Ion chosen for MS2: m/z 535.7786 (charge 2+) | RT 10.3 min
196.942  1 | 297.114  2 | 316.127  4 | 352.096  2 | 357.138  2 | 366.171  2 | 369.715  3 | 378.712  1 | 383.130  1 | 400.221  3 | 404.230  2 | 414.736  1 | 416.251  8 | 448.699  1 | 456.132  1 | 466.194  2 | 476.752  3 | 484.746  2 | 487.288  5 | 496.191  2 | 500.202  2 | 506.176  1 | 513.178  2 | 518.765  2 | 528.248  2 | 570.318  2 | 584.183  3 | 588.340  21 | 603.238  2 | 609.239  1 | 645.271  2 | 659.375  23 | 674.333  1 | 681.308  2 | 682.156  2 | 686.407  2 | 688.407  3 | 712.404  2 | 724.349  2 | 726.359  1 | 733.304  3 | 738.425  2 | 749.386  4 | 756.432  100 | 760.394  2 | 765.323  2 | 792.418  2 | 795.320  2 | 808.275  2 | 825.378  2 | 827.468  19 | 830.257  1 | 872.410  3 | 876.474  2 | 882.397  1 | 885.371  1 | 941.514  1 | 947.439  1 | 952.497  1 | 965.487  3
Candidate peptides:
1. ENAPATAAVAR (secure, 99%)
Molecular formula: C44H75N15O16 | Calculated mass: 1069.5516 Da | Error: -8.4 ppm | Intensity explained: 67% | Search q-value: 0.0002 | Source protein: Uncharacterized protein (PDIGIT_LOCUS13478, A0A9W4UTY8) | Organism: Periconia digitata
Fragment matches: 416.25 y4 | 487.29 y5 | 588.34 y6 | 659.38 y7 | 756.43 y8 | 378.71 y8++ | 827.47 y9 | 941.51 y10 | 738.43 y8-H2O | 369.72 y8-H2O++ | 297.11 b3-H2O | 466.19 b5-NH3

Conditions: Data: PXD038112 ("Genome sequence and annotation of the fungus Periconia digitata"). The analysed material came from Periconia digitata. The sample: strain: Y3 (CNCM I-4278); material: mycelium. Cleaved with trypsin. Spectra were acquired on timsTOF Pro.